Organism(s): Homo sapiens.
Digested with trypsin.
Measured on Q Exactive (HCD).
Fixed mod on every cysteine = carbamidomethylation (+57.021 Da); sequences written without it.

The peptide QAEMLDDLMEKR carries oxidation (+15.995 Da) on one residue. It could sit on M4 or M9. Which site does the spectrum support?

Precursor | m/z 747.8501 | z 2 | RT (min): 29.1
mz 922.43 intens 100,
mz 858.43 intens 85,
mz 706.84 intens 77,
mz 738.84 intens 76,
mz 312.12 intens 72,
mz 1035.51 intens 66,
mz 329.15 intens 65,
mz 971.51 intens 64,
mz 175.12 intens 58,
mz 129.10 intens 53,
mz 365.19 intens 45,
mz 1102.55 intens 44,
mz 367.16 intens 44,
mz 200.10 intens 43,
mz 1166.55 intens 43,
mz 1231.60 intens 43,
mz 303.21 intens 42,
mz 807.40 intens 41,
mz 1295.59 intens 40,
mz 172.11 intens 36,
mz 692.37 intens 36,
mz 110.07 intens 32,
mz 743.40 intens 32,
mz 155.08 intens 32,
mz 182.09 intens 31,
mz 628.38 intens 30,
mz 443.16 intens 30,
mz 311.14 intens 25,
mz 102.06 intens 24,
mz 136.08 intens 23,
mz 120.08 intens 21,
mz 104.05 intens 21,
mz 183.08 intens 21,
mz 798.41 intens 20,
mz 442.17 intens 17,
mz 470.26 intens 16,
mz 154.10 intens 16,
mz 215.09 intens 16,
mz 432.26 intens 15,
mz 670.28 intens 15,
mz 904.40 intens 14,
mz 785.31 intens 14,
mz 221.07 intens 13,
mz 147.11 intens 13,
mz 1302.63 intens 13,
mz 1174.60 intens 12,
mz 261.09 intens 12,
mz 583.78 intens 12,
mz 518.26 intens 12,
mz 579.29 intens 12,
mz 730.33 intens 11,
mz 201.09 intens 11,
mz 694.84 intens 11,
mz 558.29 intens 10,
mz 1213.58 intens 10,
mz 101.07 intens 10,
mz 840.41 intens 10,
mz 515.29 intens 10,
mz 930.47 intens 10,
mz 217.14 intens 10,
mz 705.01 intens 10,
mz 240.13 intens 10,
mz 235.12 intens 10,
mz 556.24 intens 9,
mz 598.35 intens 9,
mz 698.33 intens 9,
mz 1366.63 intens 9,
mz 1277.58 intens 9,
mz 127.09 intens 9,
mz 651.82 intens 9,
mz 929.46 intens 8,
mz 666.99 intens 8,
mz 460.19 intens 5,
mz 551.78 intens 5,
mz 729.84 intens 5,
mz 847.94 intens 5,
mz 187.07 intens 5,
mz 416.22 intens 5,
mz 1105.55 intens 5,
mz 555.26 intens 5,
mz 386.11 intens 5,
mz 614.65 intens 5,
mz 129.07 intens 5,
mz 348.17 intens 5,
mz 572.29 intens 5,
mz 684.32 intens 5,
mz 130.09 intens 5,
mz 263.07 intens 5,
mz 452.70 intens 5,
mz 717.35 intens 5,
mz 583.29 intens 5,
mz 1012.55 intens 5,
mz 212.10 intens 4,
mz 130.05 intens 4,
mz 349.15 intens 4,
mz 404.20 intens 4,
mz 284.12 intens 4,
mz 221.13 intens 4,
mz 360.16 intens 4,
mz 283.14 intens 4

Answer: M9 (QAEMLDDLM(+15.99)EKR). What is seen for y6 at 807.40, y7 at 922.43 and y8 at 1035.51 fits M9 and does not fit M4.

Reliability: 0.99
Identified fragments: 175.12 is y1 | 303.21 is y2 | 432.26 is y3 | 579.29 is y4 | 692.37 is y5 | 807.40 is y6 | 404.20 is y6^2 | 922.43 is y7 | 1035.51 is y8 | 518.26 is y8^2 | 1166.55 is y9 | 583.78 is y9^2 | 1295.59 is y10 | 1366.63 is y11 | 200.10 is b2 | 329.15 is b3 | 460.19 is b4 | 515.29 is y4-CH4SO | 628.38 is y5-CH4SO | 743.40 is y6-CH4SO | 858.43 is y7-CH4SO | 971.51 is y8-CH4SO | 1102.55 is y9-CH4SO | 551.78 is y9-CH4SO^2 | 1231.60 is y10-CH4SO | 1277.58 is y10-H2O | 1302.63 is y11-CH4SO | 182.09 is b2-H2O | 183.08 is b2-NH3 | 311.14 is b3-H2O | 312.12 is b3-NH3 | 442.17 is b4-H2O | 443.16 is b4-NH3 | 555.26 is b5-H2O | 556.24 is b5-NH3 | 670.28 is b6-H2O | 785.31 is b7-H2O | 101.07 is a1 | 172.11 is a2 | 738.84 is prec-H2O^2 | 201.09 is int AE | 261.09 is int EM | 360.16 is int MLD | 102.06 is imm E | 104.05 is imm M